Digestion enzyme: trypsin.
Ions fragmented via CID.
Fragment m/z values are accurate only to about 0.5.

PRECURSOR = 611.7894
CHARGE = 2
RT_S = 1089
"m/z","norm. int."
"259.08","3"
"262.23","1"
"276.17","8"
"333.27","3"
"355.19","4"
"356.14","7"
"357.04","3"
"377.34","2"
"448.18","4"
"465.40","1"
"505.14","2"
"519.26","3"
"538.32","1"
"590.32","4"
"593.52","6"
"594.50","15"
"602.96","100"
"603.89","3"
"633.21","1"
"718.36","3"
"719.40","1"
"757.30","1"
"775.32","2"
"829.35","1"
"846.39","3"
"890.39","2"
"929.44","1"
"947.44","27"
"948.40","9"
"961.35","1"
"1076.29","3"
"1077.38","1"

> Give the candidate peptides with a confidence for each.
1. FQTQQAADADK: 99%

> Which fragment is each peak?
602.96  precursor-H2O(2+)
947.44  y9
948.40  y9 M+1
276.17  b2
448.18  y4
590.32  y6
718.36  y7
846.39  y8
519.26  y5
333.27  y3
259.08  b2-NH3
890.39  b8
929.44  y9-H2O
719.40  y7 M+1
262.23  y2

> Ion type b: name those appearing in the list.
b2 and b8.

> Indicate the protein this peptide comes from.
Flotillin (SAMN02745229_00320, A0A1M5QHN4, Butyrivibrio fibrisolvens), residues 325 to 335.